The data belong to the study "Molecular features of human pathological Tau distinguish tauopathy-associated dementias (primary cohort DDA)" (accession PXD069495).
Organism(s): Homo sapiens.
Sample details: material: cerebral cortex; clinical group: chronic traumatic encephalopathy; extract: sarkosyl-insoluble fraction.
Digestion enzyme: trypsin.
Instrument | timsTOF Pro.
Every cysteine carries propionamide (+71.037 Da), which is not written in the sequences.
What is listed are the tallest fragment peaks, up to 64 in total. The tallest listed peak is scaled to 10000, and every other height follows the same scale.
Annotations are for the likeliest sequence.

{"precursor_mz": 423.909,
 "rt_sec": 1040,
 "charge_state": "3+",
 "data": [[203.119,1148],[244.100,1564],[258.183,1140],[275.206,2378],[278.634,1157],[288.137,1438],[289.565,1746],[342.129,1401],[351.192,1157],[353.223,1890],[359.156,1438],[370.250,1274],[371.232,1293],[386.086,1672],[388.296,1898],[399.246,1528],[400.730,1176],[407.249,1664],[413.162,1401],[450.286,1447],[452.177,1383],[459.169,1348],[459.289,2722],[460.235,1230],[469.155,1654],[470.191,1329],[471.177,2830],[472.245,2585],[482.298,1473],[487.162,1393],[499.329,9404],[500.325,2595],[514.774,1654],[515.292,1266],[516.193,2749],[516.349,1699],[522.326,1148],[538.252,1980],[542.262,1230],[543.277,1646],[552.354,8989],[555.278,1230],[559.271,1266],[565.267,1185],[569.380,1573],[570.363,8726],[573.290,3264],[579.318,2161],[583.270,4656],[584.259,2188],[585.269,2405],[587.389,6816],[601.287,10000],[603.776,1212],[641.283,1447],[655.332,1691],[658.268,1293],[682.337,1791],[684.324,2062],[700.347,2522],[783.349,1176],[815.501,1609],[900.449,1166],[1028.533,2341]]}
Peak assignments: y_2 +KK 275.206, y_3 +L 388.296, y_4 +Q[-17.0265] 499.329, y_5 +A 570.363, y_9 1028.533, y_9(2+) 514.774, b_4 472.245, b_5 +E 601.287, b_6 +V 700.347, y_2-17 258.183, y_4-17 482.298, b_5-18 583.270, b_5-17 584.259, b_6-18 682.337, a_5 573.290, internal-Q[-17.0265]LK 353.223, internal-KDD 359.156
Peptide: LKDDEVAQ[-17.0265]LKK
Certainty: likely